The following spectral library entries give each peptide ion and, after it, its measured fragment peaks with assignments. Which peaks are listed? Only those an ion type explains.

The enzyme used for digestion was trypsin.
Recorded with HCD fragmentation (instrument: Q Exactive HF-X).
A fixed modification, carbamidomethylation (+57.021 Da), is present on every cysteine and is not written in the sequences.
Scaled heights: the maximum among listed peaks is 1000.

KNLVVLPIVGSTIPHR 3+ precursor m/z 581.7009
{110.073, 101} "imm. H"
{175.121, 256} "y1"
{334.233, 77} "b6^2"
{382.761, 295} "b7^2"
{392.209, 72} "y3-NH3"
{409.237, 646} "y3"
{455.299, 105} "b4"
{522.321, 138} "y4"
{554.375, 245} "b5"
{623.369, 131} "y5"
{667.459, 927} "b6"
{710.403, 220} "y6"
{749.410, 71} "y7-H2O"
{767.426, 1000} "y7"
{866.497, 491} "y8"
{877.599, 479} "b8"
{1076.625, 108} "y10"
Probability: 0.95